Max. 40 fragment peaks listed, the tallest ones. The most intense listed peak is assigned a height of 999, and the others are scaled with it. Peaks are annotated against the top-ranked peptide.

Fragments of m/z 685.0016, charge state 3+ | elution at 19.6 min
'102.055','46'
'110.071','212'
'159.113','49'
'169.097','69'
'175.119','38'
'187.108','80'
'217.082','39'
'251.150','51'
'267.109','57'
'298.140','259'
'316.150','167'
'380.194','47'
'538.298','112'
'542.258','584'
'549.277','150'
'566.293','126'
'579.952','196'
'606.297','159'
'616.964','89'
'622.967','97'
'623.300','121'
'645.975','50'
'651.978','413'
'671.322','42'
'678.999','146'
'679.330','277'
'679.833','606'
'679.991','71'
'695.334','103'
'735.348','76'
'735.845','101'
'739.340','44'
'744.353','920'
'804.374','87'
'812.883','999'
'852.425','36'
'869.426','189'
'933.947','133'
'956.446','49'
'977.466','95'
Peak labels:
Imm-E	102.06
Imm-H	110.07
a2	159.11
b2-18	169.10
y1	175.12
b2	187.11
SE internal	217.08
LH internal	251.15
HE internal	267.11
b3-18	298.14
b3	316.15
ELH internal	380.19
a5	538.30
y9^2+	549.28
b5	566.29
y14^3+	579.95
y10^2+	606.30
y15^3+	622.97
y15^3+ isotope	623.30
y16^3+	651.98
y11-17^2+	671.32
parent-18^3+	679.00
parent-17^3+	679.33
y11^2+	679.83
b6	695.33
y12-18^2+	735.35
y12-17^2+	735.85
y6-17	739.34
y12^2+	744.35
y13-17^2+	804.37
y13^2+	812.88
y7-17	852.43
y14^2+	869.43
y15^2+	933.95
b8	956.45
y16^2+	977.47
Leading candidate: VSELHEFNPMLGHRGC[+71.0371]R [moderate, 70%]
Measured neutral mass: 2051.983 Da

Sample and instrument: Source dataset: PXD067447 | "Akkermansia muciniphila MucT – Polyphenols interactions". Sample origin: Akkermansia muciniphila ATCC BAA-835. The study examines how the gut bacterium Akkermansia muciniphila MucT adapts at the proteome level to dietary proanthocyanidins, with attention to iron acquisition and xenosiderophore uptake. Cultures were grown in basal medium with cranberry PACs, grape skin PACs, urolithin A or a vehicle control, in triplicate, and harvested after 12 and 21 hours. Enzyme used for proteolysis: trypsin. Instrument and fragmentation method: Orbitrap Exploris 480, HCD.